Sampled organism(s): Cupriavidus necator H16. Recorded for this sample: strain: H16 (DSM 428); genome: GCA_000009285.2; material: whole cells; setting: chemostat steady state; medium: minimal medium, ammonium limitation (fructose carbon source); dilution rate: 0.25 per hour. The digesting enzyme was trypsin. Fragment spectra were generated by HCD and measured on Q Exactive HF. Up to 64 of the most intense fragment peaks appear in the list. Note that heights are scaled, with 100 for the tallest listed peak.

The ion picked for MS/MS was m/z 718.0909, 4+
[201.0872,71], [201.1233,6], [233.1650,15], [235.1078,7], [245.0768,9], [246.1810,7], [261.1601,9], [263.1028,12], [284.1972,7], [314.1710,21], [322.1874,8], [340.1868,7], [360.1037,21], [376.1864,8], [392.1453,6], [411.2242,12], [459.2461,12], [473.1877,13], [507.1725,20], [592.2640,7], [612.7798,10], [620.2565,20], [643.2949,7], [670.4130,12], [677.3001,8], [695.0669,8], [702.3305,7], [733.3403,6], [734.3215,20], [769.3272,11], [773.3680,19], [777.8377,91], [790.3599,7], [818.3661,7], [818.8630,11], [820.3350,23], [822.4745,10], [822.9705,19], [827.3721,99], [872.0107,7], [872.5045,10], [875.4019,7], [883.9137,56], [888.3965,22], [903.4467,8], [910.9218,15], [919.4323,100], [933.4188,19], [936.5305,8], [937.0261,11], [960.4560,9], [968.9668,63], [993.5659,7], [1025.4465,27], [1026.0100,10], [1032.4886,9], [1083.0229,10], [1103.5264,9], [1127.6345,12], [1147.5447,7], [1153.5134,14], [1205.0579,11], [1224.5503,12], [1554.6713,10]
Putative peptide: AEIFDEDIVAIVSNEAQHDANEHFR
Probability: 0.99
Modified residues: none
Monoisotopic mass: 2868.3315 Da
Share of listed intensity explained: 82%
Cleavages seen: 21 of 24
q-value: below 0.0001
Species: Cupriavidus necator
Observed mass: 2868.334 Da
Order not fixed by the main ion series: A1-E2, N21-E22, F24-R25
Marked peaks: 201.0872 -> b2+, 233.1650 -> int. IF-CO, 235.1078 -> int. FD-CO, 245.0768 -> int. DE, 261.1601 -> int. IF, 263.1028 -> int. FD, 284.1972 -> int. IVA, 314.1710 -> b3+, 322.1874 -> y2+, 360.1037 -> int. DED, 376.1864 -> int. IFD, 392.1453 -> int. FDE, 459.2461 -> y3+, 473.1877 -> int. DEDI, 507.1725 -> int. FDED, 612.7798 -> y10++, 677.3001 -> y11++, 702.3305 -> y5+, 734.3215 -> y12++, 769.3272 -> y13-NH3++, 773.3680 -> y6+, 777.8377 -> y13++, 818.3661 -> y14-H2O++, 818.8630 -> y14-NH3++, 820.3350 -> b7+, 827.3721 -> y14++, 875.4019 -> y15-NH3++, 883.9137 -> y15++, 888.3965 -> y7+, 910.9218 -> y16-NH3++, 919.4323 -> y16++, 933.4188 -> b8+, 960.4560 -> y17-NH3++, 968.9668 -> y17++, 1025.4465 -> y8+, 1032.4886 -> b9+, 1083.0229 -> y19++, 1103.5264 -> b10+, 1147.5447 -> y20++, 1153.5134 -> y9+, 1205.0579 -> y21++, 1224.5503 -> y10+, 1554.6713 -> y13+